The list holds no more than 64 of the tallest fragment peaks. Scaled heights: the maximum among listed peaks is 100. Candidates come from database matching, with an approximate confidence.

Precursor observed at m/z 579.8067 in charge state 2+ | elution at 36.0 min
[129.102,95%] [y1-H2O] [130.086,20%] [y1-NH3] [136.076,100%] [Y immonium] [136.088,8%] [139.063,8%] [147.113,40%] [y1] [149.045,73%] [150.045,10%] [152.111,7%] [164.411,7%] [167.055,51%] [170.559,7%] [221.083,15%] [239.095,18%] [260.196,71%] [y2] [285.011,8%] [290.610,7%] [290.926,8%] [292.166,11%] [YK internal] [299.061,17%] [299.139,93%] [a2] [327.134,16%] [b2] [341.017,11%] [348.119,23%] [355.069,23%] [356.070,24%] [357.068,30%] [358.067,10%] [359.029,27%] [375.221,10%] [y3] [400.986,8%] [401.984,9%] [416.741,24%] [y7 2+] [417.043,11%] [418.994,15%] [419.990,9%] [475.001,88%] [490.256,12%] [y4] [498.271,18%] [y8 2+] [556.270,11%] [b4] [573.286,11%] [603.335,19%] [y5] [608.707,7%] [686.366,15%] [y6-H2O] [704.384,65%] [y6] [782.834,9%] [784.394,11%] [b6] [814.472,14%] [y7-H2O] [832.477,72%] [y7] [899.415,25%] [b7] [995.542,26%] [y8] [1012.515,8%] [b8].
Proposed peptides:
* YYKTIDDLK (99%)
Monoisotopic mass: 1157.5968 Da
Error: +1.7 ppm
Intensity explained: 58%
Backbone bonds with an ion: 8 of 8
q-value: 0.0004
Measured neutral mass: 1157.599 Da
Residues whose order the peaks leave open: none

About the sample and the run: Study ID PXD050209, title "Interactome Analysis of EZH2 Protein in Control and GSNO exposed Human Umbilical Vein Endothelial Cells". The material is from Homo sapiens. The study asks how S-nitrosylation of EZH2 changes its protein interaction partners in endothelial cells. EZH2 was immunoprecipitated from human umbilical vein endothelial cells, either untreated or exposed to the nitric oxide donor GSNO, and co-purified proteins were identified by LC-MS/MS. Conditions of this sample: strain: HUVEC; material: endothelial cell lysate; extract: EZH2 immunoprecipitate; treatment: GSNO; dose: 100 µM. Protease for the digest: trypsin. Instrument and fragmentation method: Orbitrap Exploris 240, HCD.